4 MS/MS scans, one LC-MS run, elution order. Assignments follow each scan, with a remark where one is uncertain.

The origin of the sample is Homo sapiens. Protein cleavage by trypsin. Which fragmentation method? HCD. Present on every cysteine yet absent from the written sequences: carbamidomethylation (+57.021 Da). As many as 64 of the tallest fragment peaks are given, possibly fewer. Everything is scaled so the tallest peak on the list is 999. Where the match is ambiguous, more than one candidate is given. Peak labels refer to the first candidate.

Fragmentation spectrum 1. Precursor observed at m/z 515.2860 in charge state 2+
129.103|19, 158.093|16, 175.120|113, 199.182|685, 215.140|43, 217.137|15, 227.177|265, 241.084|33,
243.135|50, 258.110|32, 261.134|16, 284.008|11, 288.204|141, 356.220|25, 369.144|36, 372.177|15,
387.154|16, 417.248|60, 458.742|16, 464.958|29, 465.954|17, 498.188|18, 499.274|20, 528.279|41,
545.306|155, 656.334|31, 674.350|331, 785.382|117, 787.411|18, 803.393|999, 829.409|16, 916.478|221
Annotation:
175.120,y1 +R
288.204,y2 +L
417.248,y3 +E
545.306,y4 +Q
674.350,y5 +Q(deam)
803.393,y6 +E
916.478,y7 +L
458.742,y7^2
227.177,b2 +LL
356.220,b3 +E
158.093,y1-NH3
528.279,y4-NH3
656.334,y5-H2O
785.382,y6-H2O
199.182,a2
215.140,int. LE-CO
243.135,int. LE
258.110,int. Q(deam)Q
369.144,int. EQ(deam)Q-H2O
372.177,int. LEQ(deam)
387.154,int. EQ(deam)Q
What it could be: {"LLEQ(deam)QELR": "firm, 99%"}
Matched intensity: 94%; Taxon: Homo sapiens; Residues the ladder does not order: none

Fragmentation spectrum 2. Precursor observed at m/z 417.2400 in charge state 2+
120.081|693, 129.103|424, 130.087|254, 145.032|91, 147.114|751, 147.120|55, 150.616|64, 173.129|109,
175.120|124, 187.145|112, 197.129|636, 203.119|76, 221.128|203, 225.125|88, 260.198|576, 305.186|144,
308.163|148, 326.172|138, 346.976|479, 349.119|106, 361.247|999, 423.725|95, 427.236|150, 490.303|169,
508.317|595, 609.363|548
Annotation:
147.114,y1 +K
260.198,y2 +L
361.247,y3 +T
508.317,y4 +F
609.363,y5 +T
305.186,y5^2
225.125,b2 +(pyro)-QL
326.172,b3 +T
129.103,y1-H2O
130.087,y1-NH3
490.303,y4-H2O
308.163,b3-H2O
197.129,a2
120.081,immonium F
What it could be: {"(pyro)-QLTFTLK": "good, 90%"}
Matched intensity: 79%; Taxon: Homo sapiens; Residues the ladder does not order: Q1-L2

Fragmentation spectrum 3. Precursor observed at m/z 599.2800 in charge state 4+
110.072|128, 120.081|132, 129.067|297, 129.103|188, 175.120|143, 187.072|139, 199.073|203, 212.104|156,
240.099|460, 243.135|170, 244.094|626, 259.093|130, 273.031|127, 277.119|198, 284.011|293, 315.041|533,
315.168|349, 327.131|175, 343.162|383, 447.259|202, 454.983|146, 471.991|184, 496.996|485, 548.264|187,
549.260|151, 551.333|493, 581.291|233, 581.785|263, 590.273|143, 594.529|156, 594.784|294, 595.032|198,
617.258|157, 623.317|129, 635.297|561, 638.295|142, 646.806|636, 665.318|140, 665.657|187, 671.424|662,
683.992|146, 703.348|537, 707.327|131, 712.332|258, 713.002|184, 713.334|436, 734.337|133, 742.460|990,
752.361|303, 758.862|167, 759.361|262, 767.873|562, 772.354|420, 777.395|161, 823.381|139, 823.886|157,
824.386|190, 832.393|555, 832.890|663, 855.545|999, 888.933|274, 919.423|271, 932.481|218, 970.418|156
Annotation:
175.120,y1 +R
548.264,y4 +MNQ
635.297,y5 +S
772.354,y6 +H
919.423,y7 +F
581.291,y9^2 +NK
646.806,y10^2 +M
703.348,y11^2 +L
767.873,y12^2 +E
832.393,y13^2 +E
888.933,y14^2 +L
683.992,y17^3 +GSE
713.002,y18^3 +S
617.258,b6
638.295,y10-NH3^2
758.862,y12-H2O^2
759.361,y12-NH3^2
823.381,y13-H2O^2
823.886,y13-NH3^2
240.099,b2-NH3
327.131,b3-NH3
712.332,b7-H2O
970.418,b9-H2O
594.529,parent-H2O^4
110.072,immonium H
120.081,immonium F
594.784,parent-H2O^4 isotope
595.032,parent-H2O^4 2nd isotope
713.334,y18^3 isotope
824.386,y13-NH3^2 isotope
832.890,y13^2 isotope
What it could be: {"QQSGSELEELMNKFHSMNQR at M+1": "tentative, 60%", "Q(deam)QSGSELEELMNKFHSMNQR": "speculative, 20%", "QQ(deam)SGSELEELMNKFHSMNQR": "speculative, 10%"}
Taxon: Homo sapiens

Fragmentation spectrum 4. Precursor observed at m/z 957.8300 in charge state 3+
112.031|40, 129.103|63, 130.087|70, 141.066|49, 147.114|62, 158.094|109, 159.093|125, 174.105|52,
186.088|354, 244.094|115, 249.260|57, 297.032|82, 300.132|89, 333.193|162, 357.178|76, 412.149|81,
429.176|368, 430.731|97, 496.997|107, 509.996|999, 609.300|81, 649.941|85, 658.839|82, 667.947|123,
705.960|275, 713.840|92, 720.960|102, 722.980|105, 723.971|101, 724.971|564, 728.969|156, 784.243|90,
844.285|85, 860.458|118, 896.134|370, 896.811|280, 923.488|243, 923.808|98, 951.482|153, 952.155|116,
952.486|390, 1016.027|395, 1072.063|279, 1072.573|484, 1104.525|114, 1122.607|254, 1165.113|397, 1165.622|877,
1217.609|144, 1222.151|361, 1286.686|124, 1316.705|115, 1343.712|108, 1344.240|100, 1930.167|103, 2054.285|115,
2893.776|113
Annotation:
147.114,y1 +K
333.193,y2 +W
860.458,y6
430.731,y6^2
1104.525,y8 +ED
1217.609,y9 +L
609.300,y9^2
658.839,y10^2 +V
951.482,y15^2
1072.063,y17^2 +LK
1165.113,y19^2 +SV
186.088,b2 +NA
300.132,b3 +N
429.176,b4 +E
129.103,y1-H2O
130.087,y1-NH3
412.149,b4-NH3
158.094,a2
357.178,int. NEL
159.093,immonium W
1072.573,y17^2 isotope
1165.622,y19^2 isotope
What it could be: {"NANELSVLKDEVLEVLEDGRQWWK at M+1": "good, 90%"}
Matched intensity: 40%; Taxon: Homo sapiens; Residues the ladder does not order: N1-A2, S6-V7, L8-K9, D10-E14, E17-D18, G19-W22